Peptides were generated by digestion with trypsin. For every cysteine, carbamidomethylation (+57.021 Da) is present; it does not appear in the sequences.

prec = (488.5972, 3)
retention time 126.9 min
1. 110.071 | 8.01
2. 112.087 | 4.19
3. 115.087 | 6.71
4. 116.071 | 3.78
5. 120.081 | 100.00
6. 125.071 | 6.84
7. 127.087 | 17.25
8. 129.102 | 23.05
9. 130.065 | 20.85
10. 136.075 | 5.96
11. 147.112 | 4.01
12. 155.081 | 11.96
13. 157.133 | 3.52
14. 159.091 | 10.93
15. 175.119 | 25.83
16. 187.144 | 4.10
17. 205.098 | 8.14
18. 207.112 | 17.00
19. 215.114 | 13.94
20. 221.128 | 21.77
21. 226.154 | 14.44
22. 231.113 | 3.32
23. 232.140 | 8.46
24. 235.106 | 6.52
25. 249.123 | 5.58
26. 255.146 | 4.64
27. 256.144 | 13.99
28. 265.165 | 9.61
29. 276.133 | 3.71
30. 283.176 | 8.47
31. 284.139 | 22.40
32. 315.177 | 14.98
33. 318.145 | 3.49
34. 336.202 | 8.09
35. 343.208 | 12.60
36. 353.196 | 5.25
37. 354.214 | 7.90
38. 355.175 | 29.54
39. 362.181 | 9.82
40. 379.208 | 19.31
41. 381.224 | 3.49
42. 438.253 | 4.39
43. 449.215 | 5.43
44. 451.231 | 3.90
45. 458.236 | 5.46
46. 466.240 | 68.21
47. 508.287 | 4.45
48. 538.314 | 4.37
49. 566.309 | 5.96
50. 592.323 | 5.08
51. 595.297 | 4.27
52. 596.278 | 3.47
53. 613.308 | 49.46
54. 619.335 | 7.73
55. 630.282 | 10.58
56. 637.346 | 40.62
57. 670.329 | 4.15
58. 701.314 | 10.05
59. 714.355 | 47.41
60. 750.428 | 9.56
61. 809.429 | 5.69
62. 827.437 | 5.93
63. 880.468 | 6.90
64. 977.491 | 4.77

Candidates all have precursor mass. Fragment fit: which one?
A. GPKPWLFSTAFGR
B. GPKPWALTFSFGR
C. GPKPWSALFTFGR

The answer is B. b and y ions matched in the spectrum: 6 for A, 12 for B and 6 for C.

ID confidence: 99%
Identified fragments: imm. R-NH3 (112.087), imm. F (120.081), a2 (127.087), b2 (155.081), imm. W (159.091), y1 (175.119), int. FG (205.098), int. FS-CO (207.112), y2-NH3 (215.114), int. TF-CO (221.128), int. PK (226.154), int. TF-H2O (231.113), y2 (232.140), int. FS (235.106), int. TF (249.123), int. PW-CO (256.144), b3-H2O (265.165), b3 (283.176), int. PW (284.139), int. PWA (355.175), y3-NH3 (362.181), y3 (379.208), y4-NH3 (449.215), y4 (466.240), a5 (538.314), b5 (566.309), y5-H2O (595.297), y5-NH3 (596.278), y5 (613.308), b6-H2O (619.335), b6 (637.346), y6 (714.355), b7 (750.428), y7-H2O (809.429), y7 (827.437), y8-H2O (880.468)